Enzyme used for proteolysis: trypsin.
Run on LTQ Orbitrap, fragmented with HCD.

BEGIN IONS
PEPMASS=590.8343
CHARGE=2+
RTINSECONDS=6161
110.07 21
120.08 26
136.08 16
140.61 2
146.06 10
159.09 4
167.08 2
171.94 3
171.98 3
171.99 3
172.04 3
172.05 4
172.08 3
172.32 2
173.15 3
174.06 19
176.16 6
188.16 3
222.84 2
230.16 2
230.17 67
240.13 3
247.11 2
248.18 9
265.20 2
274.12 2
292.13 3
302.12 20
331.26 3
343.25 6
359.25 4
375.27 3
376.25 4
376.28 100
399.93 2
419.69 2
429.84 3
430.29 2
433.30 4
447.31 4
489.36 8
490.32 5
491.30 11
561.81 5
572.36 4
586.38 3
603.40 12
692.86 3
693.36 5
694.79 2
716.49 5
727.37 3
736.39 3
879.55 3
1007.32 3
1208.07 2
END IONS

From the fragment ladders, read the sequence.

The neutral mass is 1179.654 Da for the 2+ precursor at m/z 590.8343.

y ladder, read from the C-terminal end, beginning with water plus a proton (19.018):
y1 376.28: +357.26 = K(+229.16)
y2 489.36: +113.08 = L/I
y3 603.40: +114.04 = N
y4 716.49: +113.09 = L/I
y5 879.55: +163.06 = Y
From the last y ion to the whole peptide (MH+): 301.11 = possibly D + W

Reading from the N-terminal end, the b series starts at a proton (1.007):
b1 174.06: +173.05 = M with the terminal +42.01
b2 302.12: +128.06 = Q

Peptide matched to the spectrum: [+42.0106]-MQYLNIK[+229.1629], computed mass 1179.652 Da. Note that the steps do not separate L from I.

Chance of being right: 99%
Annotated peaks: 136.08 (imm. Y), 146.06 (a1), 174.06 (b1), 230.17 (cleaved tag), 274.12 (a2), 292.13 (internal QY), 302.12 (b2), 359.25 (y1-NH3), 376.28 (y1), 489.36 (y2), 586.38 (y3-NH3), 603.40 (y3), 716.49 (y4), 879.55 (y5)